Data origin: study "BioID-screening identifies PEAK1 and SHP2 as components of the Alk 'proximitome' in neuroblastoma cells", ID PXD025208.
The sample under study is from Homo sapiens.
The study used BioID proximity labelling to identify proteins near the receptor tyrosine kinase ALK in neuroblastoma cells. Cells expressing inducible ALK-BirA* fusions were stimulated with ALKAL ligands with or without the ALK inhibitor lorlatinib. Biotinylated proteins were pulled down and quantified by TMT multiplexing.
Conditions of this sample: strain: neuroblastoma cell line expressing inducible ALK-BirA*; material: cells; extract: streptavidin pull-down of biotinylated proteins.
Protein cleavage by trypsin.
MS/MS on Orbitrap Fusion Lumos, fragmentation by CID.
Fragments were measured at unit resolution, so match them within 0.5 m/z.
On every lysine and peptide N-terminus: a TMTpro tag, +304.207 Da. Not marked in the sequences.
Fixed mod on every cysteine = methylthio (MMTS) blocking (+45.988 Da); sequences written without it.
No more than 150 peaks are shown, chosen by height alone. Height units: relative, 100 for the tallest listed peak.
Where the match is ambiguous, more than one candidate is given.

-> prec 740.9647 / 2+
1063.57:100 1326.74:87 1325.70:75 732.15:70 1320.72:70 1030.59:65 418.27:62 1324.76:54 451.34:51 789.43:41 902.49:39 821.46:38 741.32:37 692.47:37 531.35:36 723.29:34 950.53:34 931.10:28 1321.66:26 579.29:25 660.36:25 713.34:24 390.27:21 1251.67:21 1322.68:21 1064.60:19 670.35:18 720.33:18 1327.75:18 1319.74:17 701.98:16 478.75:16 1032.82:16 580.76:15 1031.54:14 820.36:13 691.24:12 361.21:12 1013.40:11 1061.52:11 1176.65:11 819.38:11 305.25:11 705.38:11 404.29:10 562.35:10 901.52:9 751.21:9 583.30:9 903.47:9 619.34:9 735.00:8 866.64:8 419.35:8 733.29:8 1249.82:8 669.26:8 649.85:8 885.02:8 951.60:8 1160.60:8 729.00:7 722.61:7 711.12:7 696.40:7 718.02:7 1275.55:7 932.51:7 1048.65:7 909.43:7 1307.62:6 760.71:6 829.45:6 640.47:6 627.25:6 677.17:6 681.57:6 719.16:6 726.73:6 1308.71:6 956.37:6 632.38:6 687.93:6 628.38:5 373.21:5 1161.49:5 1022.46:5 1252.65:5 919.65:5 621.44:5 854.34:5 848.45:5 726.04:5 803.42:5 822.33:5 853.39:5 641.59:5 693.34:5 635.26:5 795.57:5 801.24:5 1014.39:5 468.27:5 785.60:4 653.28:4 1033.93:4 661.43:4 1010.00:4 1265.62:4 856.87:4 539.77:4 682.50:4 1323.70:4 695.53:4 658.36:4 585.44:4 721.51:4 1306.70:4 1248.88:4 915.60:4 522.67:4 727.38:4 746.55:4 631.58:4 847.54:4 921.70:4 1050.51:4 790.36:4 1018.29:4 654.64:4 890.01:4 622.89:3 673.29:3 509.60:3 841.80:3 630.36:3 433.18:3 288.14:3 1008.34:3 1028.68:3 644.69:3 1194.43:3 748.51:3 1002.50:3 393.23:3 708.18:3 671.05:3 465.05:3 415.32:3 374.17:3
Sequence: ILEELQK [85%]; or LLEELQK [5%]; or IIEEIQK [5%]
The sequence fits with Ile and with Leu.
Modified residues: only the fixed ones
Molecular formula: C55[13C]14H119N11[15N]4O19
Error: -0.6 ppm
Intensity explained: 38%
Cleavages seen: 6 of 6
Neutral mass: 1479.915 Da
Residues the ladder does not order: none
Fragment annotation under the best match:
390.27 → a1
418.27 → b1
419.35 → b1 isotope
451.34 → y1
531.35 → b2
562.35 → y2-NH3
579.29 → y2
632.38 → a3
660.36 → b3
661.43 → b3 isotope
692.47 → y3
693.34 → y3 isotope
732.15 → prec-H2O++
789.43 → b4
790.36 → b4 isotope
803.42 → y4-H2O
821.46 → y4
822.33 → y4 isotope
902.49 → b5
903.47 → b5 isotope
932.51 → y5-H2O
950.53 → y5
951.60 → y5 isotope
1030.59 → b6
1031.54 → b6 isotope
1063.57 → y6
1064.60 → y6 isotope